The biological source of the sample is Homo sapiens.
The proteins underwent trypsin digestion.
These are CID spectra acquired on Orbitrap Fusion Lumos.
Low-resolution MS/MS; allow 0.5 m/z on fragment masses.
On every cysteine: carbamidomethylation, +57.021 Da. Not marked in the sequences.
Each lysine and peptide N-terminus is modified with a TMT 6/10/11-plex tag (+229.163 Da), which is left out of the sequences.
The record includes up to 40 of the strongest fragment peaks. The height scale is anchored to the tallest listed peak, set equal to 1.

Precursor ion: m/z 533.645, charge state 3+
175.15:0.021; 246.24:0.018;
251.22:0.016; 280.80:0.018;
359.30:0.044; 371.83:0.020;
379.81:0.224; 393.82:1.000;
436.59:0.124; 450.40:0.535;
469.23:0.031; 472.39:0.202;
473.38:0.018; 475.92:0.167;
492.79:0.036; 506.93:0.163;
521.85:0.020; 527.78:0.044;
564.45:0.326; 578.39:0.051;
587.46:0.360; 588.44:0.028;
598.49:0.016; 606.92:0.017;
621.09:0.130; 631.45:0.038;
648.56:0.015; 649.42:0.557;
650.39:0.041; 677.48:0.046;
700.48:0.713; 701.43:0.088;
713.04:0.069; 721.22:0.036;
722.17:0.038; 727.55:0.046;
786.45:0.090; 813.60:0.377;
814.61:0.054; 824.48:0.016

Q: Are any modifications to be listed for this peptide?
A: Negative.

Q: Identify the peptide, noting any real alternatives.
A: NFSAHLLDLLAR [very high]

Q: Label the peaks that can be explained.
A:
175.15,y1
246.24,y2
359.30,y3
472.39,y4
587.46,y5
700.48,y6
813.60,y7
475.92,y8++
578.39,b3
649.42,b4
786.45,b5
393.82,b5++
450.40,b6++
506.93,b7++
564.45,b8++
621.09,b9++
677.48,b10++
713.04,b11++
631.45,b4-H2O
527.78,parent-H2O+++
473.38,y4 isotope
588.44,y5 isotope
650.39,b4 isotope
701.43,y6 isotope
814.61,y7 isotope

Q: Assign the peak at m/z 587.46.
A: m/z 587.46 is y5: the last 5 residues (DLLAR), charge 1+.

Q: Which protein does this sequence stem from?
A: Gamma-tubulin complex component 2 (TUBGCP2, Q9BSJ2), residues 828 to 839.

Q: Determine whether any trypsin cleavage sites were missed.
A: It has none.

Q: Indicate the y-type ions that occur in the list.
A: y1, y2, y3, y4, y5, y6, y7 and y8.